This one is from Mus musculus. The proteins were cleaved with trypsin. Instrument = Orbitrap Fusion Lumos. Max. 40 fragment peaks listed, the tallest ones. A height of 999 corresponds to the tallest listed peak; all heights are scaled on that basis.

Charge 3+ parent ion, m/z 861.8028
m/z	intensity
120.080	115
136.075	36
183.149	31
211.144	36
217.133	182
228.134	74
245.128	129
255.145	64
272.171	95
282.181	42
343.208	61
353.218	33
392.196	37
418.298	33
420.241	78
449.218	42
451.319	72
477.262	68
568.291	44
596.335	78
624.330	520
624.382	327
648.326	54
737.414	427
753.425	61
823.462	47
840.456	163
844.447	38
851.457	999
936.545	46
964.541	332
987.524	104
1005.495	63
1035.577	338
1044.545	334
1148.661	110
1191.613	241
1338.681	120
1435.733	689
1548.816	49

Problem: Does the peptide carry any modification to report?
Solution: Yes, this peptide has a TMTpro tag on the N-terminus and deamidation on N1.

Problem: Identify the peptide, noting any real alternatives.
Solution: (+304.21)-N(+0.98)GFLNLALPFFGFSEPLAAPR (0.99)

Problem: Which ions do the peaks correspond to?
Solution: imm(F) = 120.080 | int. LP-CO = 183.149 | int. LP = 211.144 | int. PF-CO = 217.133 | int. LN = 228.134 | int. PF = 245.128 | y2-NH3 = 255.145 | y2 = 272.171 | int. ALP = 282.181 | y3 = 343.208 | int. PLAA = 353.218 | int. PFF = 392.196 | b1 = 420.241 | int. PFFG = 449.218 | b2 = 477.262 | a3 = 596.335 | b3 = 624.330 | y6 = 624.382 | b4 = 737.414 | y7 = 753.425 | a5 = 823.462 | y8 = 840.456 | b5 = 851.457 | a6 = 936.545 | b6 = 964.541 | y9 = 987.524 | b7 = 1035.577 | y10 = 1044.545 | b8 = 1148.661 | y11 = 1191.613 | y12 = 1338.681 | y13 = 1435.733 | y14 = 1548.816